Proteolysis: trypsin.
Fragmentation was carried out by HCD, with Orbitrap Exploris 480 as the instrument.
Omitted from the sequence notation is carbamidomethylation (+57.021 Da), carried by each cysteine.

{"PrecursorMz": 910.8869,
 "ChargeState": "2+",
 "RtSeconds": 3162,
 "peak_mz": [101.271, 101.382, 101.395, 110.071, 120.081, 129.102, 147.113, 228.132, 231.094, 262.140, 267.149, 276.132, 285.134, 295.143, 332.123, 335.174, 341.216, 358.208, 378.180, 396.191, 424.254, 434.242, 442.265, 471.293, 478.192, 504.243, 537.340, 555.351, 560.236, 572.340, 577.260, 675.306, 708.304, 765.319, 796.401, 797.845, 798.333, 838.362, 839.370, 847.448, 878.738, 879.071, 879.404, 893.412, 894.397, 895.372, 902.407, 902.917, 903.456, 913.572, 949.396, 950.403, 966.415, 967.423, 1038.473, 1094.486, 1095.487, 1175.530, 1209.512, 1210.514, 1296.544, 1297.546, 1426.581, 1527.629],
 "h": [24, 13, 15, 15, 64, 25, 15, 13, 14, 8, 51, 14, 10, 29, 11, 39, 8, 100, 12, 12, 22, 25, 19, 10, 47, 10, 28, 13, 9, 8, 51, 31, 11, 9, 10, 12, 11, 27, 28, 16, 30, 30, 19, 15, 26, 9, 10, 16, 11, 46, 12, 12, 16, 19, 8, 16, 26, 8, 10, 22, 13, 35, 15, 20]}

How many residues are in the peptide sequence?
16 amino acid residues.

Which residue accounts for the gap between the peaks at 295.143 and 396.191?
The difference is 101.048, which corresponds to threonine (T), residue mass 101.048.

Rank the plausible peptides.
FFTESDGAQYGNNQDK - very high, 99%

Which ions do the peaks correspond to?
147.113 (y1 +K); 262.140 (y2 +D); 504.243 (y4 +NQ); 675.306 (y6 +GN); 838.362 (y7 +Y); 966.415 (y8 +Q); 1094.486 (y10 +GA); 1209.512 (y11 +D); 1296.544 (y12 +S); 295.143 (b2 +FF); 396.191 (b3 +T); 129.102 (y1-H2O); 949.396 (y8-NH3); 378.180 (b3-H2O); 267.149 (a2); 120.081 (immonium F); 839.370 (y7 13C); 950.403 (y8-NH3 13C); 967.423 (y8 13C)